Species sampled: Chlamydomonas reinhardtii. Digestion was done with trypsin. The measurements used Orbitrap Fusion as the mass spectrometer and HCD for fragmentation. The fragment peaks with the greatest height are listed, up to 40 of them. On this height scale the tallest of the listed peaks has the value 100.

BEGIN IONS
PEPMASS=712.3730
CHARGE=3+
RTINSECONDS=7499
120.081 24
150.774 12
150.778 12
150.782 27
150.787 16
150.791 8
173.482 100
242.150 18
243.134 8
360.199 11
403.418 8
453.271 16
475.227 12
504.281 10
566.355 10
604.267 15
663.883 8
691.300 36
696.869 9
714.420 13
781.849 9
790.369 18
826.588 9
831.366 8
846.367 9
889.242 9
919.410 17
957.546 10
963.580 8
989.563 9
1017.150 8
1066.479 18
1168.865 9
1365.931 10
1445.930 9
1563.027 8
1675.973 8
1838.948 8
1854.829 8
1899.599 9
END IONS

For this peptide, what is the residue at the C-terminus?
Residue: arginine (R).

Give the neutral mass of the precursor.
Neutral mass = 3 × (m/z − 1.00728) = 2134.097 Da.

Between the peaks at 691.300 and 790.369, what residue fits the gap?
The spacing comes out at 99.069. That corresponds to valine (V), residue mass 99.068.

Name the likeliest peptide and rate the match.
LQYVPIIELFEVSEDGQR 99%

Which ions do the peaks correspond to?
immonium F 120.081
b2 242.150
y3 360.199
internal-PIIE 453.271
y4 475.227
b4 504.281
internal-PIIEL 566.355
y5 604.267
y6 691.300
b6 714.420
y7 790.369
y8 919.410
y9 1066.479

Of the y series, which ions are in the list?
y3, y4, y5, y6, y7, y8 and y9.

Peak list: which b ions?
b2, b4 and b6.

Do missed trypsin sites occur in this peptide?
The peptide contains none.

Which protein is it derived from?
Uncharacterized protein (CHLRE_17g742100v5, A0A2K3CRU0), residues 83 to 100.